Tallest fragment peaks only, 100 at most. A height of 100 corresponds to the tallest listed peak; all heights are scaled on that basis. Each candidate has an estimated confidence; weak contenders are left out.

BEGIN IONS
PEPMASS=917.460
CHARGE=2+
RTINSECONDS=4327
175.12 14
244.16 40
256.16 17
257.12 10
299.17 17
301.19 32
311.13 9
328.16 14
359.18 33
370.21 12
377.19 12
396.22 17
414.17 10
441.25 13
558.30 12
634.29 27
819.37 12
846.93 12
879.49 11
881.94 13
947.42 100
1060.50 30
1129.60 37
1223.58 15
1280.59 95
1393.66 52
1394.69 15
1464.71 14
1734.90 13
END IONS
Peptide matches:
1) IGQAAIGYIPTDQEW[Oxidation]R, probability 90%
PTMs: oxidation on W15; Monoisotopic mass: 1832.9057 Da; Backbone bonds with an ion: 10 of 15; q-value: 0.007; Protein: Nitrite oxidoreductase beta subunit (nxrB, U6BKS5); Position in protein: 107-122; Measured neutral mass: 1832.905 Da; Order not shown by the fragments: I1-Q3, P10-D12, Q13-E14
Interpreted peaks:
| m/z | ion |
|---|---|
| 175.12 | y1 |
| 377.19 | y2 |
| 634.29 | y4 |
| 947.42 | y7 |
| 1060.50 | y8 |
| 1223.58 | y9 |
| 1280.59 | y10 |
| 1393.66 | y11 |
| 1464.71 | y12 |
| 299.17 | b3 |
| 370.21 | b4 |
| 441.25 | b5 |
| 359.18 | y2-H2O |
| 256.16 | int(AAI) |
| 257.12 | int(GQA) |
| 328.16 | int(GQAA) |

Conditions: Species: Nitrospira marina Nb-295. The peptides come from proteins digested with trypsin. Measured on Q Exactive.